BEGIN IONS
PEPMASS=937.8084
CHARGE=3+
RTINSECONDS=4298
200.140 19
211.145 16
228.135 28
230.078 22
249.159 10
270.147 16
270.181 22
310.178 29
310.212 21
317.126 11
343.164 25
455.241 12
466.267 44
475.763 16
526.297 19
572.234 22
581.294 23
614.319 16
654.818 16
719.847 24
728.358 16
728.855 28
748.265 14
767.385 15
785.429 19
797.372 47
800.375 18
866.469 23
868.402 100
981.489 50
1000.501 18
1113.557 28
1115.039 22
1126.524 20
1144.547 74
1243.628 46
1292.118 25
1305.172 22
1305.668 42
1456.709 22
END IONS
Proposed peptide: VAGLGQSATVDNLNDIVYLATDN[Deamidated]GVYK
Estimated probability: 90%
Elemental formula: C123H195N31O44
Monoisotopic mass: 2810.3974 Da
Mass error: +2.1 ppm
Matched intensity: 58%
Cleavages seen: 12 of 26
From protein: Uncharacterized protein LOC113523250 (LOC113523250, A0ABM3M901)
Order not fixed by the main ion series: V1-G3, L4-Q6, S7-T9, V10-N12, L13-I16, T21-D22, G24-V25, Y26-K27
Fragment assignments: y8 (868.40); y10 (1144.55); y9 (981.49); y7 (797.37); y11 (1243.63); y4 (466.27); y2 (310.18); b12 (1113.56); b3 (228.14); DNL internal (343.16); y5 (581.29); b10-18 (866.47); DN internal (230.08); y10-18 (1126.52); b9 (785.43); b6 (526.30); a3 (200.14)

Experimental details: The sample derives from Galleria mellonella. Experimental condition: material: saliva; time: larva; medium: beeswax. Protein digestion was performed with trypsin. MS used: Q Exactive HF.